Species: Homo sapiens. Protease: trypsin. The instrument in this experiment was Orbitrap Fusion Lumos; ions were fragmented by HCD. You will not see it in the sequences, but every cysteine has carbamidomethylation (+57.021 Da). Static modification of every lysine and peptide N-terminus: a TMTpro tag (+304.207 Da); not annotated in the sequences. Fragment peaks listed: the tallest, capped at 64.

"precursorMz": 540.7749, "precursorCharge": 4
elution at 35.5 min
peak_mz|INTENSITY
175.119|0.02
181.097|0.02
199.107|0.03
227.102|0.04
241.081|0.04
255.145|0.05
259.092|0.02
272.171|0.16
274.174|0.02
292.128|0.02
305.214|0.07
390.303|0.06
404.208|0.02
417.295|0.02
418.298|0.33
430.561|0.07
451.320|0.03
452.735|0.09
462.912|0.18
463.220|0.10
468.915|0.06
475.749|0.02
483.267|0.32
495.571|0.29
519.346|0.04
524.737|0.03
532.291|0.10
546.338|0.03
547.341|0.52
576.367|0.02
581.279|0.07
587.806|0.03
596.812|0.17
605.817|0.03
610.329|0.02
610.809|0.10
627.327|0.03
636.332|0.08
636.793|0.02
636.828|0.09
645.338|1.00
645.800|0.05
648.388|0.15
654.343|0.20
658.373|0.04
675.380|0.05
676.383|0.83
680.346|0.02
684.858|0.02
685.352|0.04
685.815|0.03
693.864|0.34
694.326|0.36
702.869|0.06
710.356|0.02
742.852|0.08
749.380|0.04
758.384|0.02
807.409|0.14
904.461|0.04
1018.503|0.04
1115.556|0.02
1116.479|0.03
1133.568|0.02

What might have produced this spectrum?
LEEPPELNRQS[Phospho]PNPR
Certainty: confident, 99%
Runners-up: nothing close

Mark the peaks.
[(175.119, "y1"), (199.107, "internal EP-CO"), (227.102, "internal EP"), (241.081, "internal EE-H2O"), (255.145, "y2-NH3"), (259.092, "internal EE"), (272.171, "y2"), (305.214, "intact tag"), (390.303, "a1"), (418.298, "b1"), (463.220, "y11(3+)"), (475.749, "y8-H3PO4(2+)"), (483.267, "y4"), (495.571, "y12(3+)"), (519.346, "a2"), (524.737, "y8(2+)"), (532.291, "y9-H3PO4(2+)"), (547.341, "b2"), (581.279, "y9(2+)"), (596.812, "y10-H3PO4(2+)"), (610.329, "internal PELNR"), (636.793, "y10-H2O(2+)"), (645.338, "y11-H3PO4(2+)"), (645.800, "y10(2+)"), (648.388, "a3"), (658.373, "b3-H2O"), (676.383, "b3"), (680.346, "y6-H3PO4"), (685.815, "y11-NH3(2+)"), (693.864, "y12-H3PO4(2+)"), (694.326, "y11(2+)"), (742.852, "y12(2+)"), (758.384, "y13-H3PO4(2+)")]

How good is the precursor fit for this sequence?
The theoretical value, m/z 540.7747, yields a relative error of +0.4 ppm.

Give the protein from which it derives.
Interferon regulatory factor 2-binding protein 2 (IRF2BP2, Q7Z5L9), residues 165 to 179.

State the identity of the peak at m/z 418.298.
The peak at m/z 418.298 is b1: the first residue (L), charge 1+.